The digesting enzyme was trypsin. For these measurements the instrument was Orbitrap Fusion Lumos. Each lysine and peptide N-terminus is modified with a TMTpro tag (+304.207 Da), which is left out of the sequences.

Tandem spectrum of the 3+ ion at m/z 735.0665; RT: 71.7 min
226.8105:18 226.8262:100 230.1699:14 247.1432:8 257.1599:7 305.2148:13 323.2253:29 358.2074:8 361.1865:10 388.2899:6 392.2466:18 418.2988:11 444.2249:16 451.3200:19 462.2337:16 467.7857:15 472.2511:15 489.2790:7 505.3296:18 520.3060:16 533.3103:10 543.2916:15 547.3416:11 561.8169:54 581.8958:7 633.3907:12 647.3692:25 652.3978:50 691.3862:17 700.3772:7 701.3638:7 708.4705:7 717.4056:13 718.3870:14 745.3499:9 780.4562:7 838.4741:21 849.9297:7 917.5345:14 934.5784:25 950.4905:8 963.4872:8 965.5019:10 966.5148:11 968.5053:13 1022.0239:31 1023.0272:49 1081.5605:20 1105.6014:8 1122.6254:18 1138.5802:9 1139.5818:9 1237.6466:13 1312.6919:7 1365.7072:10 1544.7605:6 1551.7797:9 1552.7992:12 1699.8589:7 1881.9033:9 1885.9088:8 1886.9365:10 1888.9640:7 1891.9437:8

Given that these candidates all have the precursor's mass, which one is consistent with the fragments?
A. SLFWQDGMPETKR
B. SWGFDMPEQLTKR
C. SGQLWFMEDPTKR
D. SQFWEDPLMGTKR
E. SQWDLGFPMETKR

A fits best.

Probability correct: 99%
Annotated peaks: y3 (708.4705); y5^2 (467.7857); y6^2 (533.3103); y7 (1122.6254); y7^2 (561.8169); y8 (1237.6466); y9 (1365.7072); y10 (1551.7797); y11^2 (849.9297); b1 (392.2466); b2 (505.3296); b3 (652.3978); b4 (838.4741); b6 (1081.5605); b7 (1138.5802); y5-NH3 (917.5345); y7-NH3 (1105.6014); cleaved tag (305.2148); b7 iso1 (1139.5818)